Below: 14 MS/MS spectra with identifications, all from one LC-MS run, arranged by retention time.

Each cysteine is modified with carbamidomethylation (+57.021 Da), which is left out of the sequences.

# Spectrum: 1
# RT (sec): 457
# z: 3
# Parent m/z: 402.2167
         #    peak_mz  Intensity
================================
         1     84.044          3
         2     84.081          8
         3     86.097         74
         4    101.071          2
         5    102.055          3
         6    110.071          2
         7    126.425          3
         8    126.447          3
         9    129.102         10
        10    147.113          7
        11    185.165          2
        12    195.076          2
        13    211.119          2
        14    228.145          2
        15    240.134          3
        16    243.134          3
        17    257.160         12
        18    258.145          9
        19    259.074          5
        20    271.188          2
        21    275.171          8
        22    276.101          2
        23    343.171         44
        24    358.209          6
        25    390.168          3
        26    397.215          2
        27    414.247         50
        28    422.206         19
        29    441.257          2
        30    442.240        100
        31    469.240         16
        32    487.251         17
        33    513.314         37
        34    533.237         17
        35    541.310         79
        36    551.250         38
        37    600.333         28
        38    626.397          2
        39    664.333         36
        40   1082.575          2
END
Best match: ARDVVIEM(ox)QK (confident, 99%)
PTMs: oxidation on M8
Bond coverage: 8 of 9
Stretches of unproven order: A1-R2
Fragment assignments:
147.11  y(1) +K
275.17  y(2) +Q
422.21  y(3) +M(ox)
551.25  y(4) +E
664.33  y(5) +I
228.15  b(2) +AR
343.17  b(3) +D
442.24  b(4) +V
541.31  b(5) +V
129.10  y(1)-H2O
257.16  y(2)-H2O
258.15  y(2)-NH3
358.21  y(3)-CH4SO
487.25  y(4)-CH4SO
533.24  y(4)-H2O
600.33  y(5)-CH4SO
211.12  b(2)-NH3
414.25  a(4)
513.31  a(5)
243.13  int(IE)
276.10  int(M(ox)Q)
390.17  int(IEM(ox))
84.04  imm E-H2O
84.08  imm K-NH3
86.10  imm L/I
101.07  imm Q
102.06  imm E

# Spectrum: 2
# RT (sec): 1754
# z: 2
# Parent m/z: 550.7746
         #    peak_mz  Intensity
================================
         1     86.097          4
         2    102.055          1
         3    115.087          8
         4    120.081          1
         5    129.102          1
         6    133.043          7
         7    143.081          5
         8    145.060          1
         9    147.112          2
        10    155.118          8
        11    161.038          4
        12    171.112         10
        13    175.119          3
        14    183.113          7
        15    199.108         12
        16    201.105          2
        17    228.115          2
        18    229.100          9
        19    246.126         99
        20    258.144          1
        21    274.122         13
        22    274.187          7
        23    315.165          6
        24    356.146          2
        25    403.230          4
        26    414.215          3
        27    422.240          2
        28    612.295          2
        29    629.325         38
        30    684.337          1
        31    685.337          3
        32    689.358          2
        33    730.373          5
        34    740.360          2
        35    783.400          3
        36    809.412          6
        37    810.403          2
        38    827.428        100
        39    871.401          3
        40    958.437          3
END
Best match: CLPTPEEVR (confident, 99%)
PTMs: only the fixed ones
Bond coverage: 6 of 8
Stretches of unproven order: C1-L2, P5-E6
Fragment assignments:
175.12  y(1) +R
274.19  y(2) +V
403.23  y(3) +E
629.33  y(5) +PE
315.17  y(5)^2
730.37  y(6) +T
827.43  y(7) +P
414.22  y(7)^2
274.12  b(2) +CL
612.30  y(5)-NH3
809.41  y(7)-H2O
810.40  y(7)-NH3
133.04  a(1)
246.13  a(2)
171.11  int(PT-CO)
199.11  int(PT)
356.15  int(PEE)
86.10  imm L/I
102.06  imm E

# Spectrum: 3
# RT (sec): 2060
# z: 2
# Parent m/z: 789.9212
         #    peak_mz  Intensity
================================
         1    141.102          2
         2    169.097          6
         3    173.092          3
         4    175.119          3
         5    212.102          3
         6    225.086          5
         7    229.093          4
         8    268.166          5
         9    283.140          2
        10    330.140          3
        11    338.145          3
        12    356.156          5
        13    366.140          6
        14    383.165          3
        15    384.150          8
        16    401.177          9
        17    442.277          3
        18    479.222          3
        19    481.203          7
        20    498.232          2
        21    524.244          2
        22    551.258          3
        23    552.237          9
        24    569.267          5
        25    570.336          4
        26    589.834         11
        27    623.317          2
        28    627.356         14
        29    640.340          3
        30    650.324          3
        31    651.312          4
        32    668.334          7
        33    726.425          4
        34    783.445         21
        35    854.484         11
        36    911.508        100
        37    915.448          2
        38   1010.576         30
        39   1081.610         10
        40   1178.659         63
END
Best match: ATGGNPAVGAGVGGAGPIR (confident, 99%)
PTMs: none
Bond coverage: 12 of 18
Stretches of unproven order: A1-T2, G3-N5, G14-A15, G16-I18
Fragment assignments:
175.12  y(1) +R
442.28  y(4) +GPI
570.34  y(6) +GA
627.36  y(7) +G
726.43  y(8) +V
783.45  y(9) +G
854.48  y(10) +A
911.51  y(11) +G
1010.58  y(12) +V
1081.61  y(13) +A
1178.66  y(14) +P
589.83  y(14)^2
173.09  b(2) +AT
401.18  b(5) +GGN
498.23  b(6) +P
569.27  b(7) +A
668.33  b(8) +V
212.10  b(3)-H2O
383.17  b(5)-H2O
384.15  b(5)-NH3
481.20  b(6)-NH3
551.26  b(7)-H2O
552.24  b(7)-NH3
650.32  b(8)-H2O
651.31  b(8)-NH3
640.34  a(8)
141.10  int(PA-CO)
169.10  int(PA)
229.09  int(GGN)
268.17  int(PAV)
283.14  int(NPA)
330.14  int(TGGN)

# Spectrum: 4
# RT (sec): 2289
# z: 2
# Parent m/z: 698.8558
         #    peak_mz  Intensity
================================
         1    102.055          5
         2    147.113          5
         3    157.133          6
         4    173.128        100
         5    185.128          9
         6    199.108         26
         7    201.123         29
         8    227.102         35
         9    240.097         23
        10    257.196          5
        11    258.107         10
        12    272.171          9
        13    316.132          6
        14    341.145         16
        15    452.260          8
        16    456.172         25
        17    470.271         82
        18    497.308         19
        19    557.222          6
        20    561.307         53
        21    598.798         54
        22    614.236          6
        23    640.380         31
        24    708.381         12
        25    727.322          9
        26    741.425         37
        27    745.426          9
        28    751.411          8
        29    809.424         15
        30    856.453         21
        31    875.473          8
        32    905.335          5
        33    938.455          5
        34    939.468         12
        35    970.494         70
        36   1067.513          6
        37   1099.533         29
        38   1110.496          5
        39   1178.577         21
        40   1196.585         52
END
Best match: SIPENDTGIPTPR (confident, 99%)
PTMs: none
Bond coverage: 8 of 12
Stretches of unproven order: S1-I2, G8-I9, P10-T11, P12-R13
Fragment assignments:
272.17  y(2) +PR
470.27  y(4) +PT
640.38  y(6) +GI
741.43  y(7) +T
856.45  y(8) +D
970.49  y(9) +N
1099.53  y(10) +E
1196.59  y(11) +P
598.80  y(11)^2
201.12  b(2) +SI
452.26  y(4)-H2O
1178.58  y(11)-H2O
173.13  a(2)
199.11  int(PT)
227.10  int(PE)
341.15  int(PEN)
456.17  int(PEND)
557.22  int(PENDT)
102.06  imm E

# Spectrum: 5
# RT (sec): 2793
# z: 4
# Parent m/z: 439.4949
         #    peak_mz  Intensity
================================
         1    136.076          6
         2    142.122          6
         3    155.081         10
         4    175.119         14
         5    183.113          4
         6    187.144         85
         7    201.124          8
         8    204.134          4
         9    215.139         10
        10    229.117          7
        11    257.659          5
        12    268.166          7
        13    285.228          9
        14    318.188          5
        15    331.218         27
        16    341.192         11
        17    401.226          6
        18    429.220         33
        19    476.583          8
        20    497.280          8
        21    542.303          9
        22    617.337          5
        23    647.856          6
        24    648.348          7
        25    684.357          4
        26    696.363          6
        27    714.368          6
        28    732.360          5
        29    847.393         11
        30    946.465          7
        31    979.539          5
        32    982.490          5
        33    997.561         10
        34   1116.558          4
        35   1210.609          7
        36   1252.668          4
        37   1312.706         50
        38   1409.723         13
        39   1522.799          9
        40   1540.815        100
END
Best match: TILDSLDRIPNADRR (fairly confident, 90%)
PTMs: none
Bond coverage: 6 of 14
Stretches of unproven order: T1-I2, S5-D7, R8-D13
Fragment assignments:
175.12  y(1) +R
331.22  y(2) +R
997.56  y(8)
1312.71  y(11) +SLD
714.37  y(12)^2 +D
476.58  y(12)^3
1540.82  y(13) +L
215.14  b(2) +TI
429.22  y(3)-NH3
647.86  y(11)-H2O^2
648.35  y(11)-NH3^2
1409.72  y(12)-H2O
1522.80  y(13)-H2O
187.14  a(2)
183.11  int(SL-H2O)
201.12  int(SL)
229.12  int(LD)

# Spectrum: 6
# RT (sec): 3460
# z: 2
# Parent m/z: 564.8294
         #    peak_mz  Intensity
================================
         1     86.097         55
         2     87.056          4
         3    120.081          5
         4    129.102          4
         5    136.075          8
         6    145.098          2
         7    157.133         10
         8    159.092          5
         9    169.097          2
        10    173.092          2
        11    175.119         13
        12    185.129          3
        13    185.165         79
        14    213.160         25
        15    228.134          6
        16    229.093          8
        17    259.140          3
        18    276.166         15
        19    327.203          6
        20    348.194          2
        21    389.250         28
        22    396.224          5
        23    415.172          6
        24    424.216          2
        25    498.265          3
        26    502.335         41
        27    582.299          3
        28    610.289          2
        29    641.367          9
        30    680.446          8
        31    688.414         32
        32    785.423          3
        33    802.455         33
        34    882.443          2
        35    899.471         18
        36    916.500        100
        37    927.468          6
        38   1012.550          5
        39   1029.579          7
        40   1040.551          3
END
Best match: VINPINGFVR (fairly confident, 90%)
PTMs: none
Bond coverage: 4 of 9
Stretches of unproven order: P4-V9
Fragment assignments:
175.12  y(1) +R
802.46  y(7)
916.50  y(8) +N
1029.58  y(9) +I
213.16  b(2) +VI
327.20  b(3) +N
785.42  y(7)-NH3
899.47  y(8)-NH3
1012.55  y(9)-NH3
185.17  a(2)
228.13  int(IN)
86.10  imm L/I
87.06  imm N
120.08  imm F

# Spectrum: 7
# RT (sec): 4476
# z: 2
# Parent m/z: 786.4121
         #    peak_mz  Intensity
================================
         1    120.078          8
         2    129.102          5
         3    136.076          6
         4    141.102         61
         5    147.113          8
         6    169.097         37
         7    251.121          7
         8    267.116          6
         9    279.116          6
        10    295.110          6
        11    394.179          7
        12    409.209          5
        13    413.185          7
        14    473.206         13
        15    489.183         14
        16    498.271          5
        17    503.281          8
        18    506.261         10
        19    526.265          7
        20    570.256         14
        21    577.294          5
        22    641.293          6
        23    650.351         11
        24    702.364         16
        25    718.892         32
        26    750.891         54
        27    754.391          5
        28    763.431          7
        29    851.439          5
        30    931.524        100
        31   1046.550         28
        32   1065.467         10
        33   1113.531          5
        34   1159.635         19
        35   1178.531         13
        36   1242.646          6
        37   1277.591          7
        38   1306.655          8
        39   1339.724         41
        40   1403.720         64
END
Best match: APPM(ox)IDPALFDQLK (confident, 99%)
PTMs: oxidation on M4
Bond coverage: 9 of 13
Stretches of unproven order: P3-M4, P7-A8, D11-L13
Fragment assignments:
147.11  y(1) +K
503.28  y(4) +DQL
650.35  y(5) +F
763.43  y(6) +L
931.52  y(8) +PA
1046.55  y(9) +D
1159.64  y(10) +I
1403.72  y(12) +PM(ox)
702.36  y(12)^2
750.89  y(13)^2 +P
169.10  b(2) +AP
413.19  b(4) +PM(ox)
526.27  b(5) +I
641.29  b(6) +D
129.10  y(1)-H2O
1339.72  y(12)-CH4SO
718.89  y(13)-CH4SO^2
577.29  b(6)-CH4SO
141.10  a(2)
498.27  a(5)
473.21  int(PM(ox)ID)
570.26  int(PPM(ox)ID)
120.08  imm F

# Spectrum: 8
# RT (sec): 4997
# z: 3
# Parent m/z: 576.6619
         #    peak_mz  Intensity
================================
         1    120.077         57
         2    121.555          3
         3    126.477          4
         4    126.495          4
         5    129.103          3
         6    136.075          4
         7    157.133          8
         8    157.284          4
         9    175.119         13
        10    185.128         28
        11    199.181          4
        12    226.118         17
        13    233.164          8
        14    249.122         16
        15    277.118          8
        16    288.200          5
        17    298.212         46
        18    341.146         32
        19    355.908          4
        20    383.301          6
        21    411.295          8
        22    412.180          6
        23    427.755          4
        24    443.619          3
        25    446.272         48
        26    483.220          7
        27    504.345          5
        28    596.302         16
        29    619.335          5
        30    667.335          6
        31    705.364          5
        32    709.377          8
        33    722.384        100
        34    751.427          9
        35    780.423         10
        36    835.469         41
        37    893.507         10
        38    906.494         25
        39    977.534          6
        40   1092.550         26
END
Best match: LAIIPQDAALFEGTIR (confident, 99%)
PTMs: none
Bond coverage: 11 of 15
Stretches of unproven order: L1-A2, P5-Q6, F11-E12, G13-T14
Fragment assignments:
175.12  y(1) +R
288.20  y(2) +I
446.27  y(4) +GT
722.38  y(6) +FE
835.47  y(7) +L
906.49  y(8) +A
977.53  y(9) +A
1092.55  y(10) +D
185.13  b(2) +LA
298.21  b(3) +I
411.30  b(4) +I
751.43  b(7) +PQD
893.51  b(9) +AA
705.36  y(6)-NH3
157.13  a(2)
383.30  a(4)
226.12  int(PQ)
249.12  int(FE-CO)
277.12  int(FE)
341.15  int(PQD)
412.18  int(PQDA)
483.22  int(PQDAA)
596.30  int(PQDAAL)

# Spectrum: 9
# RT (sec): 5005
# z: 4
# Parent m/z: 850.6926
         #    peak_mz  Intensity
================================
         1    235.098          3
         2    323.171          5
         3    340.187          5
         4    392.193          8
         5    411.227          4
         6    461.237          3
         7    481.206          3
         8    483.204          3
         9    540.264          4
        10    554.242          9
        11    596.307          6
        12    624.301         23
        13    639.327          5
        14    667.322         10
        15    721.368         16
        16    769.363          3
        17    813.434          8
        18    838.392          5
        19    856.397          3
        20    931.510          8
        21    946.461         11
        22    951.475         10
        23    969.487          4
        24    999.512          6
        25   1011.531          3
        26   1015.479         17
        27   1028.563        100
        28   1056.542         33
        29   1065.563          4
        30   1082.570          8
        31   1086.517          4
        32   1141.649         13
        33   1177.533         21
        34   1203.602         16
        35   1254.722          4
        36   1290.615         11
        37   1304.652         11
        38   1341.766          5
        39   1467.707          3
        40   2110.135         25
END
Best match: YPSYIPPQCAIPLEAEQTSILPPLPNHPTR (fairly confident, 90%)
PTMs: only the fixed ones
Bond coverage: 9 of 29
Stretches of unproven order: Y1-I5, P6-Q8, C9-A10, P12-T18, P23-R30
Fragment assignments:
931.51  y(8)
1028.56  y(9) +P
1141.65  y(10) +L
1254.72  y(11) +I
1341.77  y(12) +S
2110.14  y(19)
624.30  b(5)
946.46  b(8) +PPQ
1177.53  b(10) +CA
1290.62  b(11) +I
1011.53  y(9)-NH3
596.31  a(5)
323.17  int(PPQ)
340.19  int(PLE)
411.23  int(PLEA)
461.24  int(PSYI)
483.20  int(PPQC)
540.26  int(PLEAE)
554.24  int(PPQCA)
667.32  int(PPQCAI)

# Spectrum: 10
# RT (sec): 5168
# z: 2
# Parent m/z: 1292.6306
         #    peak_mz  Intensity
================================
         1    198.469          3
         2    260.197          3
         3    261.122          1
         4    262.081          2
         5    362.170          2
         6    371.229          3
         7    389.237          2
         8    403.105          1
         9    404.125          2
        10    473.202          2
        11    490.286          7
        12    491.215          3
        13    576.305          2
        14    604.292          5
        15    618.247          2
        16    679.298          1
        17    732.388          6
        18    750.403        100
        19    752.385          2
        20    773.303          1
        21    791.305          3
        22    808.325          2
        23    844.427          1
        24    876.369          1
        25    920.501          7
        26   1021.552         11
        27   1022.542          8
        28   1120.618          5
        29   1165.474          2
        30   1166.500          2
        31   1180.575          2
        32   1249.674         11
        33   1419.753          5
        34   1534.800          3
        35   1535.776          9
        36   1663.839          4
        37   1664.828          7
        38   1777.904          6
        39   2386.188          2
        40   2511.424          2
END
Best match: FGVTCNELEDGIEVTGIPYTELK (confident, 99%)
PTMs: only the fixed ones
Bond coverage: 13 of 22
Stretches of unproven order: F1-N6, G11-I12, G16-I17, P18-Y19, L22-K23
Fragment assignments:
260.20  y(2) +LK
389.24  y(3) +E
490.29  y(4) +T
750.40  y(6) +PY
920.50  y(8) +GI
1021.55  y(9) +T
1120.62  y(10) +V
1249.67  y(11) +E
1419.75  y(13) +GI
1534.80  y(14) +D
1663.84  y(15) +E
679.30  b(6)
808.33  b(7) +E
1165.47  b(10) +LED
371.23  y(3)-H2O
732.39  y(6)-H2O
791.31  b(7)-NH3
261.12  int(PY)
362.17  int(PYT)
404.13  int(CNE)
491.22  int(PYTE)
604.29  int(PYTEL)
1664.83  y(15)+i

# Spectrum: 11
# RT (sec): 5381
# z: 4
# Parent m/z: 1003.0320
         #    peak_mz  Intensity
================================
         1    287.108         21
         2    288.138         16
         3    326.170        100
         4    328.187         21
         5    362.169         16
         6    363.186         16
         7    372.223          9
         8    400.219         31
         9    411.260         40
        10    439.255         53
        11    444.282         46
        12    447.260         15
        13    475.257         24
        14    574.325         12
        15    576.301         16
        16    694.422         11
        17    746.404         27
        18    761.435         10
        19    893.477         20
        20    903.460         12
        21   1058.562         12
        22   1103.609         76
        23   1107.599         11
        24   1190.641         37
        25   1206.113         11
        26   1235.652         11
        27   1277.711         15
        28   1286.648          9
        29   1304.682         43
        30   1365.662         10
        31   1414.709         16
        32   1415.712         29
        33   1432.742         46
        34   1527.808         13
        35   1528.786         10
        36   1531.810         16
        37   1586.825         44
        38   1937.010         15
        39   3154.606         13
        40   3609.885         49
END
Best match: TGQLPIDIPLIVSNHPTFEPLAQSYGIEFHHLPVTK (fairly confident, 90%)
PTMs: none
Bond coverage: 9 of 35
Stretches of unproven order: T1-L4, P5-H15, P16-E19, P20-L21, A22-Q23, S24-Y25, G26-I27, E28-H30, H31-L32, P33-K36
Fragment assignments:
444.28  y(4)
694.42  y(6) +HL
1107.60  y(9) +EFH
1277.71  y(11) +GI
1527.81  y(13) +SY
576.30  y(15)^3 +AQ
1937.01  y(17) +PL
1206.11  y(21)^2
3609.89  y(32)
400.22  b(4)
1415.71  y(25)-H2O^2
1528.79  y(27)-H2O^2
3154.61  y(28)-NH3
372.22  a(4)
326.17  int(PID)
411.26  int(LPVT)
439.26  int(LPID)
Apparently also in the isolation window: LVDFVQNSPLFGLNVTDK, charge 2, m/z 1003.53; its peaks: b(3) 328.19, y(3) 363.19, b(4) 475.26, b(5) 574.33, y(7) 746.40, y(8) 893.48, b(8) 903.46, y(10) 1103.61, y(11) 1190.64, y(12) 1304.68, y(13) 1432.74, y(14) 1531.81

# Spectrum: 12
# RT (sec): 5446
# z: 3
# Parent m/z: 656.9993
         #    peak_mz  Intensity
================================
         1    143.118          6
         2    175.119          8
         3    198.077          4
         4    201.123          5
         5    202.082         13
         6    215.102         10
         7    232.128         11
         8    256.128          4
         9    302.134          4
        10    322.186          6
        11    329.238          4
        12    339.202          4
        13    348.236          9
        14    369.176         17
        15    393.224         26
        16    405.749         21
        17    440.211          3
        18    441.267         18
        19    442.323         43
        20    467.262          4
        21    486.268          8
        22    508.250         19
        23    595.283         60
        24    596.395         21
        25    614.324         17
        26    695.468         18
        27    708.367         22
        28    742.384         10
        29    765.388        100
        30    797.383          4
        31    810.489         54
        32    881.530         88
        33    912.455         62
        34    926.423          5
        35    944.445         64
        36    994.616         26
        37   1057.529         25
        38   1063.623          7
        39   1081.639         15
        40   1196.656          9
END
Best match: FPQLQQSDIFGLSDAFR (confident, 99%)
PTMs: none
Bond coverage: 12 of 16
Stretches of unproven order: F1-L4, S7-D8
Fragment assignments:
175.12  y(1) +R
322.19  y(2) +F
393.22  y(3) +A
508.25  y(4) +D
595.28  y(5) +S
708.37  y(6) +L
765.39  y(7) +G
912.46  y(8) +F
486.27  b(4)
614.32  b(5) +Q
742.38  b(6) +Q
944.45  b(8) +SD
1057.53  b(9) +I
201.12  int(LS)
339.20  int(PQL)
467.26  int(PQLQ)

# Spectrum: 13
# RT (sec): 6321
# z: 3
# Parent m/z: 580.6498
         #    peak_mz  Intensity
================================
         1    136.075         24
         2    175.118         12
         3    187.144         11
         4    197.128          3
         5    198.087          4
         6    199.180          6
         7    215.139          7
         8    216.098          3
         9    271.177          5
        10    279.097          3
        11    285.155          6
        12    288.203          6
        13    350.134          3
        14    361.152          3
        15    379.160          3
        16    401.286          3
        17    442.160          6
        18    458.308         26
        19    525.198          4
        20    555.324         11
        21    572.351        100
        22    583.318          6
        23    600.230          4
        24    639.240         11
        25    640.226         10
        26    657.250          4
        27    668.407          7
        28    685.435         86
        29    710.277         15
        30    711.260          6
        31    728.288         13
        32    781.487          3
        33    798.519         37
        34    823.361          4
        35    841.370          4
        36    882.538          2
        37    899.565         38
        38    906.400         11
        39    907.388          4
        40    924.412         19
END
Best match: QSYYDALTLINGLLR (confident, 99%)
PTMs: none
Bond coverage: 12 of 14
Stretches of unproven order: Q1-S2, Y4-D5
Fragment assignments:
175.12  y(1) +R
288.20  y(2) +L
401.29  y(3) +L
458.31  y(4) +G
572.35  y(5) +N
685.44  y(6) +I
798.52  y(7) +L
899.57  y(8) +T
216.10  b(2) +QS
379.16  b(3) +Y
657.25  b(5) +YD
728.29  b(6) +A
841.37  b(7) +L
271.18  y(2)-NH3
555.32  y(5)-NH3
668.41  y(6)-NH3
781.49  y(7)-NH3
882.54  y(8)-NH3
198.09  b(2)-H2O
361.15  b(3)-H2O
525.20  b(4)-NH3
639.24  b(5)-H2O
640.23  b(5)-NH3
710.28  b(6)-H2O
711.26  b(6)-NH3
823.36  b(7)-H2O
924.41  b(8)-H2O
187.14  int(LT-CO)
197.13  int(LT-H2O)
215.14  int(LT)
279.10  int(YD)
285.16  int(ING)
350.13  int(YDA)
442.16  int(YYD)
136.08  imm Y

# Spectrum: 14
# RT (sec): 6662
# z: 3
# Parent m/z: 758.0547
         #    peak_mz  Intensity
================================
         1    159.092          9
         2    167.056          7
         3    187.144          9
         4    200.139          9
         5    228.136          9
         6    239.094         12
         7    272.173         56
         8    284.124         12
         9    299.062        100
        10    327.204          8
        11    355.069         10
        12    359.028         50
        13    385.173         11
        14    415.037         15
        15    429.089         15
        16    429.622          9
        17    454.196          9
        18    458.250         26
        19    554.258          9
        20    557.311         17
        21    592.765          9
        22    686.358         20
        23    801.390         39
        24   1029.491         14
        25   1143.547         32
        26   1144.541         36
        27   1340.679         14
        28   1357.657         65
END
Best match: (ac)-ASTTSVNLVTLDNLDEVWPR (fairly confident, 90%)
PTMs: acetylation on the N-terminus
Bond coverage: 7 of 19
Stretches of unproven order: A1-V9, T10-L11, D12-L14, P19-R20
Fragment assignments:
272.17  y(2) +PR
458.25  y(3) +W
557.31  y(4) +V
686.36  y(5) +E
801.39  y(6) +D
1143.55  y(9) +DNL
1357.66  y(11) +TL
284.12  b(3)-H2O
385.17  b(4)-H2O
1340.68  b(13)-H2O
200.14  int(NL-CO)
228.14  int(NL)
327.20  int(VNL)
159.09  imm W
1144.54  y(9)+i

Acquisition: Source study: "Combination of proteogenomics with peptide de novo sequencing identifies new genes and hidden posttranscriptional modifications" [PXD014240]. Organism of origin: Sordaria macrospora. Sample details: strain: R19027 (wild type); genotype: wild type; genome: PRJNA391581; material: mycelium; time: 7 days; medium: BMM liquid medium; method: trypsin digestion, pH 8. Digestion was done with trypsin.